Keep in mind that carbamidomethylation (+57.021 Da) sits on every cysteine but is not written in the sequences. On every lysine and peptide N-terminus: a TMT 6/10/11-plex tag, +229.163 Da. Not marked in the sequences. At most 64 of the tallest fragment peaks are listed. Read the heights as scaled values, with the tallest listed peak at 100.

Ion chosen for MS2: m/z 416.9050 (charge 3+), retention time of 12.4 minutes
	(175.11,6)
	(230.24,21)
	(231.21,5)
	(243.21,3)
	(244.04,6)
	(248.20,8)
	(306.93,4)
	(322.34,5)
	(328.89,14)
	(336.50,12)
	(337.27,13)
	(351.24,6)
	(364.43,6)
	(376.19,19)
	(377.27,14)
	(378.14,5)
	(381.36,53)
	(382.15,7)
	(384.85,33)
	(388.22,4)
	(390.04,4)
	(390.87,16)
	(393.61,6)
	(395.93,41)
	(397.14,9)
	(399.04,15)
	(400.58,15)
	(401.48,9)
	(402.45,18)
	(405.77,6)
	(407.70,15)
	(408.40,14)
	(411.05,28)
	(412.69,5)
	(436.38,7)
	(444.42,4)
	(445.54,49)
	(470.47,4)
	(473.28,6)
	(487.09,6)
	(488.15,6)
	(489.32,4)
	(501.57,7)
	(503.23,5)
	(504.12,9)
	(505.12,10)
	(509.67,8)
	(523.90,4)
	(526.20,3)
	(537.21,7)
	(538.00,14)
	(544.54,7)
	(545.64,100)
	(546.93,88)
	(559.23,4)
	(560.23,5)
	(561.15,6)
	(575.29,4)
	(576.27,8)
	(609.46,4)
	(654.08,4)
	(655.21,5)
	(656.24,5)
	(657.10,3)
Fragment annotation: 175.11 (y1) | 328.89 (y6-18^2) | 381.36 (y7^2) | 411.05 (prec-18^3) | 445.54 (y8^2) | 538.00 (b8^2) | 575.29 (b3)
Top candidate: EESIVSSLR
Confidence: uncertain
Other candidates: WGAISRSSR - outside chance
More than one peptide fits the precursor and some of the fragments.
Measured neutral mass: 1247.693 Da

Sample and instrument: The analysed material came from Mus musculus. Digestion: trypsin. Fragmentation = CID. Fragment tolerance: 0.5 m/z.